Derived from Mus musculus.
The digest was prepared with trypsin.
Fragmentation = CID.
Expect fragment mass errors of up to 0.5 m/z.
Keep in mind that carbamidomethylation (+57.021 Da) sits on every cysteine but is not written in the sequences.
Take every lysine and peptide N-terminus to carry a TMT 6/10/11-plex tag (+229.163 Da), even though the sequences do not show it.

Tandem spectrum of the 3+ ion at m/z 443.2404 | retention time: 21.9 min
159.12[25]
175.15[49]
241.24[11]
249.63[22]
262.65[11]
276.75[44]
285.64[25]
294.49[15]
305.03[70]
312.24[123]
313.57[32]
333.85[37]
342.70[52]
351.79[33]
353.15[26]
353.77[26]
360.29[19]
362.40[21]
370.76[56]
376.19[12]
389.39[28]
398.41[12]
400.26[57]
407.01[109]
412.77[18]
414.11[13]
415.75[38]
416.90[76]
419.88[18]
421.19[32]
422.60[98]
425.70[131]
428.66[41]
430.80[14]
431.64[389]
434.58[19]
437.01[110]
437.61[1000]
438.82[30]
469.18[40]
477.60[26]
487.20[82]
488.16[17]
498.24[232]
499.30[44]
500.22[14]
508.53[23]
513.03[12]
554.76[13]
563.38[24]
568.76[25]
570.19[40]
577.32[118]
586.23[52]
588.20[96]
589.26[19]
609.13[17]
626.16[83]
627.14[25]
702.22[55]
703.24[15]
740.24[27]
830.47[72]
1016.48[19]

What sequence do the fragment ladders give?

The precursor has m/z 443.2404 and charge 3+, which gives a neutral mass of 1326.699 Da.

The y ions, taken from the C-terminus, build up from water plus a proton (19.018):
y1 175.15: +156.13 = R
y2 312.24: +137.09 = H
y3 498.24: +186.00 = W
y4 626.16: +127.92 = Q
y5 740.24: +114.08 = N
Intact peptide (MH+) less the final y ion: 587.47 = an unassigned stretch

The b series goes from the N-terminus, and its starting value is a proton (1.007):
b2 400.26: +399.25 = maybe A + V, or G + L/I, after taking off the terminal +229.16; order not shown
b3 487.20: +86.94 = S
b4 588.20: +101.00 = T
b6 830.47: +242.27 = maybe E + L/I, or N + Q; order not shown
b7 1016.48: +186.01 = W
Mass difference, last b ion to MH+ minus H2O: 293.22 = maybe H + R; order not shown

Combined: {399.25}STNQWHR. These steps give only the mass of each gap.

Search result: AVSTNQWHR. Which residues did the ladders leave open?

(tmt)-AV weighs 399.268, for the gap of 399.25.
Total: 1326.700 Da calculated, 1326.699 Da from the precursor.

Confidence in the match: near certain
Interpreted peaks: 175.15 = y1 +R, 312.24 = y2 +H, 498.24 = y3 +W, 249.63 = y3^2, 626.16 = y4 +Q, 313.57 = y4^2, 740.24 = y5 +N, 370.76 = y5^2, 421.19 = y6^2 +T, 400.26 = b2 +AV, 487.20 = b3 +S, 588.20 = b4 +T, 351.79 = b5^2 +N, 830.47 = b6 +Q, 415.75 = b6^2, 1016.48 = b7 +W, 577.32 = b8^2 +H, 469.18 = b3-18, 342.70 = b5-18^2, 407.01 = b6-18^2, 437.61 = prec-18^3, 159.12 = immonium W, 488.16 = b3 iso1, 499.30 = y3 iso1, 589.26 = b4 iso1, 627.14 = y4 iso1